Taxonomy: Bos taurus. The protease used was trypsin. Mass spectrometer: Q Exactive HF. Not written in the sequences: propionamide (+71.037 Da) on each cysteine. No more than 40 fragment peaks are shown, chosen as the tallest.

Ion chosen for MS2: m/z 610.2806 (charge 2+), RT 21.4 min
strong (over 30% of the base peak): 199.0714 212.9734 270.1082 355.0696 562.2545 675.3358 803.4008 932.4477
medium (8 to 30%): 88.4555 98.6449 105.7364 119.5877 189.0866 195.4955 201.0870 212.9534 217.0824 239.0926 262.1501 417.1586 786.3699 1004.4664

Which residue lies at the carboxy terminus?
Arginine (R)

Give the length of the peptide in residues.
The peptide is 11 residues long.

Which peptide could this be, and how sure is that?
DTAEQLGNESR
Confidence: 0.99

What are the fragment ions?
189.09 [a2], 199.07 [b2-H2O], 201.09 [int AE], 217.08 [b2], 262.15 [y2], 270.11 [b3-H2O], 417.16 [b4], 562.25 [y5], 675.34 [y6], 786.37 [y7-NH3], 803.40 [y7], 932.45 [y8]

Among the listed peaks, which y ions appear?
y2, y5, y6, y7 and y8.

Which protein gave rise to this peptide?
Ankyrin repeat and sterile alpha motif domain containing 4B (F6QSX2), residues 251 to 261 (other genes whose proteins hold it: 1).

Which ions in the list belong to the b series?
b2 and b4.